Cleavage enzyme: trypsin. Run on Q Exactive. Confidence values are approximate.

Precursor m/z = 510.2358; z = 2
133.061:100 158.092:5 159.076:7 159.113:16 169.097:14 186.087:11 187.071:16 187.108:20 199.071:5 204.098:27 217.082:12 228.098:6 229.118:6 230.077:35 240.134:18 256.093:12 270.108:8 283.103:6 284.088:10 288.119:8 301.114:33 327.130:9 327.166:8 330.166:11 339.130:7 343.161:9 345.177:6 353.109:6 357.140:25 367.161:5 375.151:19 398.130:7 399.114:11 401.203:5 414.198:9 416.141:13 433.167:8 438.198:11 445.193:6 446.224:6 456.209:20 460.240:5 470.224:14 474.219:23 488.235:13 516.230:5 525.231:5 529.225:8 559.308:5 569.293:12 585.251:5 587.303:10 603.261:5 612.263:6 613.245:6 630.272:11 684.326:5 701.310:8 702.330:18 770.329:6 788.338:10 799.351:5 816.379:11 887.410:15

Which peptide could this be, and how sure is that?
1. VSASEIDNAN (very strong)

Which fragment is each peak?
y1 at 133.061 | int. SA at 159.076 | a2 at 159.113 | b2-H2O at 169.097 | y2-H2O at 186.087 | y2-NH3 at 187.071 | b2 at 187.108 | int. SE-H2O at 199.071 | y2 at 204.098 | int. SE at 217.082 | int. ID at 229.118 | int. DN at 230.077 | b3-H2O at 240.134 | int. ASE-H2O at 270.108 | int. ASE at 288.119 | y3-NH3 at 301.114 | b4-H2O at 327.166 | int. SEI at 330.166 | int. IDN at 343.161 | b4 at 345.177 | int. SASE at 375.151 | int. ASEI at 401.203 | int. IDNA at 414.198 | y4-NH3 at 416.141 | y4 at 433.167 | int. SEID at 445.193 | a5 at 446.224 | b5-H2O at 456.209 | b5 at 474.219 | y5-NH3 at 529.225 | a6 at 559.308 | b6-H2O at 569.293 | b6 at 587.303 | b7-H2O at 684.326 | b7 at 702.330 | b8-NH3 at 799.351 | b8 at 816.379 | b9 at 887.410